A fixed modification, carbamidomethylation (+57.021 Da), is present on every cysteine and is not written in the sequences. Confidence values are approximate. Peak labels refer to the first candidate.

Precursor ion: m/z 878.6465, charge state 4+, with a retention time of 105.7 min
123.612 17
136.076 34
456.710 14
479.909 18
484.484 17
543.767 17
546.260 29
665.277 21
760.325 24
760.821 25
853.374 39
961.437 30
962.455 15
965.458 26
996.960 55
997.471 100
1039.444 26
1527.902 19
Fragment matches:
546.260	y5
853.374	y8
1039.444	y10
760.325	y14++
961.437	b18++
996.960	b19++
136.076	imm Y
760.821	y14++ isotope
Leading candidate: YGSNLEHRPPPM[Oxidation]PVSGDAAPYGYGEGSYGQEGR (60%)

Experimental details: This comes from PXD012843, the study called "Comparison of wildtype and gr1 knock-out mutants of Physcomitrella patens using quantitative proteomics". Sampled organism(s): Physcomitrium patens. Experimental condition: material: protonema; treatment: high light; time: 1 h; mixed genotypes: wild type background (plastid roGFP2 sensor line) and gr1 knockout. The proteins had been digested by trypsin. For these measurements the instrument was Q Exactive and fragmentation was done by HCD.